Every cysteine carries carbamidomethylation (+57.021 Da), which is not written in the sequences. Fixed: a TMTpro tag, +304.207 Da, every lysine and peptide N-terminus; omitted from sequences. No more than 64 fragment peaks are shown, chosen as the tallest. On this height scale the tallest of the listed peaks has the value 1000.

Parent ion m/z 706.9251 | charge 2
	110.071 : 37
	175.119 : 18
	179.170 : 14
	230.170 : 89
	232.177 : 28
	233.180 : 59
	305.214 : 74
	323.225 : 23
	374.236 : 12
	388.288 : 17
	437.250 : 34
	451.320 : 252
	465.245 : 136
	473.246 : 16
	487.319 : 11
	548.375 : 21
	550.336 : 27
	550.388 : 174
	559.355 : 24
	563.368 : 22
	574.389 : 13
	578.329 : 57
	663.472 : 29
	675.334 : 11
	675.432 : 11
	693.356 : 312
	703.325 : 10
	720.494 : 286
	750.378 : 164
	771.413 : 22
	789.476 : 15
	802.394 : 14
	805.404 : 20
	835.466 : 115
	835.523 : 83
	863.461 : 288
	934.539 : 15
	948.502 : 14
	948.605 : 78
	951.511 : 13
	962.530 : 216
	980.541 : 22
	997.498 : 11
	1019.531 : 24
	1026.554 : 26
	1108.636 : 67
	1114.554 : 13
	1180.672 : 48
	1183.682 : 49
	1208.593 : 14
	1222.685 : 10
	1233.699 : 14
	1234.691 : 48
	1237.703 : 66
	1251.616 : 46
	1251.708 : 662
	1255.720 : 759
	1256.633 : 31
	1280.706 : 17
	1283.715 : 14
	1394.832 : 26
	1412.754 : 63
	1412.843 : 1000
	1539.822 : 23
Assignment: CLDGIVK [almost certain]
Modifications: only the fixed ones
Elemental formula: C50[13C]14H111N11[15N]4O17S
Mass error: +0.2 ppm
Intensity explained: 56%
Backbone bonds with an ion: 6 of 6
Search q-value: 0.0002
Organism: Rattus norvegicus
Ions assigned:
| m/z | ion |
|---|---|
| 305.21 | whole tag |
| 437.25 | a1 |
| 451.32 | y1 |
| 465.25 | b1 |
| 550.34 | a2 |
| 550.39 | y2 |
| 578.33 | b2 |
| 663.47 | y3 |
| 693.36 | b3 |
| 720.49 | y4 |
| 750.38 | b4 |
| 835.47 | a5 |
| 835.52 | y5 |
| 863.46 | b5 |
| 934.54 | a6 |
| 948.61 | y6 |
| 962.53 | b6 |
| 1412.84 | prec |

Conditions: Sample source (organism): Rattus norvegicus. Sample conditions: material: hippocampus; time: aged (70 weeks old at start); tmt mix: ethanol gavage and water gavage rats; fraction: 7. Digestion enzyme: trypsin. Data were collected on Q Exactive HF.